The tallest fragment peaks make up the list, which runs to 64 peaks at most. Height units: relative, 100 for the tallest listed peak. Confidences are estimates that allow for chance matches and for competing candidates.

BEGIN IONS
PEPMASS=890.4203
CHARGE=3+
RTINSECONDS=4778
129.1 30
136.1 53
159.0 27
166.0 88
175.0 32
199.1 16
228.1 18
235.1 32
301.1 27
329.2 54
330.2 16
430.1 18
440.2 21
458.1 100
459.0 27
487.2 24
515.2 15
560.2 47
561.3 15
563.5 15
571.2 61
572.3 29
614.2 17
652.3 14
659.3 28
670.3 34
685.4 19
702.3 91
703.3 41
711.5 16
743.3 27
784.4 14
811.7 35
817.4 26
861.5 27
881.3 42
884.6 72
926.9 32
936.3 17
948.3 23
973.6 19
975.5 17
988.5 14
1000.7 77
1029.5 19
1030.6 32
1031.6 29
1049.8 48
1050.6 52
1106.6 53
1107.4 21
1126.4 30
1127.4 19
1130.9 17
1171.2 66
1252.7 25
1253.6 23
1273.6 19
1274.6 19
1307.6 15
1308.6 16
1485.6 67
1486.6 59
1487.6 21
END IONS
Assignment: [Formyl]-HYEIVFMVHPDQSEQVPGMIER [80%]
Precursor neutral mass: 2668.239 Da
Labelled peaks: 458.1: b3; 702.3: y6; 166.0: b1; 1000.7: y17++; 884.6: p-H2O+++; 1485.6: y13; 1171.2: y20++; 571.2: b4; 1486.6: y13 isotope; 329.2: b2; 1106.6: y19++; 136.1: Y immonium; 1049.8: y18++; 703.3: y6 isotope; 811.7: y14++; 670.3: b5; 175.0: y1; 926.9: y16++; 572.3: b4 isotope; 743.3: y13++; 861.5: y15++; 459.0: b3 isotope; 301.1: a2; 817.4: b6; 1252.7: y21++; 948.3: b7; 440.2: b3-H2O; 1273.6: y11; 1029.5: b8-H2O; 1274.6: y11 isotope; 685.4: y6-NH3; 430.1: a3; 975.5: b16-H2O++; 652.3: b5-H2O; 784.4: y7-NH3

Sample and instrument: Protease: trypsin. Spectra from Orbitrap Fusion, fragmentation method HCD. Expect fragment mass errors of up to 0.5 m/z.